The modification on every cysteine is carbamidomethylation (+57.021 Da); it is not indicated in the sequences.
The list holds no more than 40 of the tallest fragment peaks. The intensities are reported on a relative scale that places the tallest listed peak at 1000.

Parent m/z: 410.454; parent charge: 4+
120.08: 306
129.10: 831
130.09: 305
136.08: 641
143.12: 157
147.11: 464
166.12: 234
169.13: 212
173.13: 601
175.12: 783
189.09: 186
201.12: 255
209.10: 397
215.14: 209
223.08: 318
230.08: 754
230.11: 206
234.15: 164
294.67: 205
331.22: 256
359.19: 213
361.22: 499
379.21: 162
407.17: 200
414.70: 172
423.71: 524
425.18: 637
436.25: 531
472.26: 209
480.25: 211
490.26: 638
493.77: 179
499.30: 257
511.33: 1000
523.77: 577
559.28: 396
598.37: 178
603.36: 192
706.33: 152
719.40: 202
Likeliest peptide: AHSEPASLEEAADRR, confident, 99%
PTMs: none
Elemental formula: C66H107N23O26
Bond coverage: 10 of 14
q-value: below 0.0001
Protein: Protein KINESIN LIGHT CHAIN-RELATED 1 (KLCR1, O81629)
Protein positions: 257-271
Observed mass: 1637.787 Da
Residues whose order the peaks leave open: A1-H2, S3-E4, A11-D13
Peaks accounted for:
120.08: 306 <none>
129.10: 831 <none>
130.09: 305 <none>
136.08: 641 <none>
143.12: 157 <none>
147.11: 464 <none>
166.12: 234 <y2 2+>
169.13: 212 <none>
173.13: 601 <none>
175.12: 783 <y1>
189.09: 186 <none>
201.12: 255 <none>
209.10: 397 <b2>
215.14: 209 <none>
223.08: 318 <none>
230.08: 754 <none>
230.11: 206 <none>
234.15: 164 <none>
294.67: 205 <y5 2+>
331.22: 256 <y2>
359.19: 213 <y6 2+>
361.22: 499 <none>
379.21: 162 <none>
407.17: 200 <b4-H2O>
414.70: 172 <y7-H2O 2+>
423.71: 524 <y7 2+>
425.18: 637 <b4>
436.25: 531 <none>
472.26: 209 <none>
480.25: 211 <y8 2+>
490.26: 638 <none>
493.77: 179 <none>
499.30: 257 <none>
511.33: 1000 <none>
523.77: 577 <y9 2+>
559.28: 396 <y10 2+>
598.37: 178 <none>
603.36: 192 <none>
706.33: 152 <none>
719.40: 202 <none>

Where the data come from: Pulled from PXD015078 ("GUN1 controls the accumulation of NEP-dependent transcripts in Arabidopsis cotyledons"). The sample under study is from Arabidopsis thaliana. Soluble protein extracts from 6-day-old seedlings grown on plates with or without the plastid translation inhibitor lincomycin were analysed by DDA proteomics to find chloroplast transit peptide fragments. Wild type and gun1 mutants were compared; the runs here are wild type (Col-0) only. Recorded for this sample: strain: Col-0; genotype: wild type; material: seedlings (cotyledons); treatment: lincomycin; time: 6 days after sowing; extract: soluble protein fraction. Proteins were subjected to digestion with trypsin. Instrument | Q Exactive.